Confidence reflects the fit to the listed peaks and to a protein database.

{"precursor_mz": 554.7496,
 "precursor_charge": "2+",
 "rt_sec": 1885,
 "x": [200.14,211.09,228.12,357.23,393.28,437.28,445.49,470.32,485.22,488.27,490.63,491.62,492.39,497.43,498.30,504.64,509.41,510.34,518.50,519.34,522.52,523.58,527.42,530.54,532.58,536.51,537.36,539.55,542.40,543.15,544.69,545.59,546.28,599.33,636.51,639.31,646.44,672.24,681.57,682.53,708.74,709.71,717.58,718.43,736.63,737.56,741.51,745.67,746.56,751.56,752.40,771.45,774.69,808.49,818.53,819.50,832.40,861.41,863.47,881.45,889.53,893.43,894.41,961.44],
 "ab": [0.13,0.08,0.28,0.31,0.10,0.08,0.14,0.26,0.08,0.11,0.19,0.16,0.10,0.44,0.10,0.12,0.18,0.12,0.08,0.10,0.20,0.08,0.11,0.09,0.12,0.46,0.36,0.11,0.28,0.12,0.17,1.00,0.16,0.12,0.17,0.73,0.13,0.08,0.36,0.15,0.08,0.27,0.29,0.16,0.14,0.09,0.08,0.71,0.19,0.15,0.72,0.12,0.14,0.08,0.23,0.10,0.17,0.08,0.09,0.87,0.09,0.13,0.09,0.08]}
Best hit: NLEISDM(+15.99)DR - confident
Modifications: oxidation on M7; Precursor mass error: -1.8 ppm; Intensity explained: 34%; Backbone bonds with an ion: 4 of 8; Protein's organism: Clostridioides difficile; Precursor neutral mass: 1107.485 Da; Order not shown by the fragments: N1-L2, S5-D6, M7-R9
Identified fragments: y3 (437.28), y5 (639.31), y6 (752.40), y7 (881.45), b2 (228.12), b3 (357.23), b4 (470.32), b2-NH3 (211.09), a2 (200.14), precursor-H2O++ (545.59)

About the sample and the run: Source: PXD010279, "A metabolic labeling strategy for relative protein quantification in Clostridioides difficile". Species: Clostridioides difficile 630. Sample conditions: strain: 630Δerm; material: cells; extract: cytosolic protein fraction; medium: brain heart infusion (BHI) complex medium; time: late exponential phase; internal standard: 15N-labelled cells grown on 15N-CDCM. Digestion: trypsin. Instrument and fragmentation method: LTQ Orbitrap Velos, CID. Expect fragment mass errors of up to 0.5 m/z.